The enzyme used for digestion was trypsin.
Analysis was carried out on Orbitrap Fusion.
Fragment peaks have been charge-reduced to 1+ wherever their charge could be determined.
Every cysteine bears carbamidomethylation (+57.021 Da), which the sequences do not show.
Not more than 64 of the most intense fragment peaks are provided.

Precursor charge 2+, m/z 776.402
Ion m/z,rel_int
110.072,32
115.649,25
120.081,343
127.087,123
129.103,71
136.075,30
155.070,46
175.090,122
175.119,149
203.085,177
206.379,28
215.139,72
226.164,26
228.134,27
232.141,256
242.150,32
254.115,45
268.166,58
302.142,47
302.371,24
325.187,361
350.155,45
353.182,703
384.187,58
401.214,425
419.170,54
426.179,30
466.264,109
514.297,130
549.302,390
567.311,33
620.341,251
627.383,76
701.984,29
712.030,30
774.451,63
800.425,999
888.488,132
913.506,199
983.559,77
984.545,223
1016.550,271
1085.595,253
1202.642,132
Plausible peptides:
  AMFSVQNFLLPER, probability 99%
PTMs: none
Molecular formula: C71H110N18O19S
Matched intensity: 32%
Measured neutral mass: 1550.789 Da
Residues whose order the peaks leave open: A1-M2, S4-V5, P11-E12
Peak assignments:
y3: 401.214
imm(F): 120.081
y8: 1016.550
b2: 203.085
y1: 175.119
y7: 888.488
y10: 1202.642
y4: 514.297
a2: 175.090
y5: 627.383
y6: 774.451
y3-NH3: 384.187
b4-H2O: 419.170
b3: 350.155